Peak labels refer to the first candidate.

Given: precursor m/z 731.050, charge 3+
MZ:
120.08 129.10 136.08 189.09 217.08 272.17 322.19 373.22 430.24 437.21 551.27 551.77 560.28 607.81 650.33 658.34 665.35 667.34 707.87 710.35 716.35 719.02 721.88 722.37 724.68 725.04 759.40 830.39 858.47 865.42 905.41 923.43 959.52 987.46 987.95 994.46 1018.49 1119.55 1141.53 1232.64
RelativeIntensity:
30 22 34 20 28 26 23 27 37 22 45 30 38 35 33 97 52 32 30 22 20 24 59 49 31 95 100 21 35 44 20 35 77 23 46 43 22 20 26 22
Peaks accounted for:
* 272.17 = y_2
* 373.22 = y_3
* 430.24 = y_4
* 759.40 = y_7
* 858.47 = y_8
* 959.52 = y_9
* 905.41 = b_7
* 1018.49 = b_8
* 1119.55 = b_9
* 560.28 = b_9 2+
* 1232.64 = b_10
* 667.34 = b_11 2+
* 551.27 = b_9-H2O 2+
* 551.77 = b_9-NH3 2+
* 607.81 = b_10-H2O 2+
* 707.87 = b_12-H2O 2+
* 189.09 = internal TD-CO
* 217.08 = internal TD
* 136.08 = imm. Y
ID: EVRNEYNITITVTDLGTPR - 99%
Chemical formula: C94H155N27O33
Calculated monoisotopic mass: 2190.1281 Da
Matched intensity: 45%
Bonds covered: 9 of 18
Order not shown by the fragments: E1-N7, T13-L15, P18-R19

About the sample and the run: Fragmentation mode: HCD. The peptides are synthetic standards.